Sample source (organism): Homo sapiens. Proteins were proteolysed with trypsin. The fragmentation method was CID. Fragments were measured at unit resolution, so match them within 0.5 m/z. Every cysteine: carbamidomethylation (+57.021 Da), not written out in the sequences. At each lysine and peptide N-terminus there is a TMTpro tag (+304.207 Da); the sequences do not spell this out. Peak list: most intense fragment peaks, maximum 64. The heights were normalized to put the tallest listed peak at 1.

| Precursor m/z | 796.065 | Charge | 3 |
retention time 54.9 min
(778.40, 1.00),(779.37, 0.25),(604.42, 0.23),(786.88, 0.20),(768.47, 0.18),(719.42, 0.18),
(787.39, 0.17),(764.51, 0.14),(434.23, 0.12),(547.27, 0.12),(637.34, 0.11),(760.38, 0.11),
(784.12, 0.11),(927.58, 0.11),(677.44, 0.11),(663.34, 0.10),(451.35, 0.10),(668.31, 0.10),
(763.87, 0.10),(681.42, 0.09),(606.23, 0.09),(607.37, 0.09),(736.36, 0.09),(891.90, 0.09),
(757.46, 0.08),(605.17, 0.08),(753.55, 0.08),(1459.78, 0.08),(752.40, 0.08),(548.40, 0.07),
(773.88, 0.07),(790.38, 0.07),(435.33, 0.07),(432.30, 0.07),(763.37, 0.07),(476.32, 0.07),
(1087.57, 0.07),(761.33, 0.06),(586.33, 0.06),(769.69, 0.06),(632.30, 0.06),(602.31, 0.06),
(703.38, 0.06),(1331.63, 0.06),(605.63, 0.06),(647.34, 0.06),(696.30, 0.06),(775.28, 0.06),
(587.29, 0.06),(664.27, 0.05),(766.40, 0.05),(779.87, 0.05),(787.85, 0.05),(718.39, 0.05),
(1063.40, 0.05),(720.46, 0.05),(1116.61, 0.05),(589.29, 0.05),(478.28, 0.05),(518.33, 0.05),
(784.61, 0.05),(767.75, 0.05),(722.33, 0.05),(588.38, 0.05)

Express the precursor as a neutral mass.
Applying (m/z − 1.00728) × 3 yields 2385.173 Da.

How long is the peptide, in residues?
18 residues long.

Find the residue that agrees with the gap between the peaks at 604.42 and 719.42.
Taking the difference yields 115.00, in agreement with aspartate (D), residue mass 115.03.

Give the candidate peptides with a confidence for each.
LEPLSQDEDQHADLTQSR - 99%

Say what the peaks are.
y11+++ (434.23), b2 (547.27), y5 (604.42), y6 (719.42), y6 13C (720.46), b4 (757.46), b13++ (891.90), y8 (927.58), b7 (1087.57), b9 (1331.63), b10 (1459.78)

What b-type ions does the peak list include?
b2, b4, b7, b9, b10 and b13.

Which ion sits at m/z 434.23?
The peak at m/z 434.23 is the ion y11+++, which here means the last 11 residues (EDQHADLTQSR), charge 3+.

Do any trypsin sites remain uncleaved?
No missed cleavages.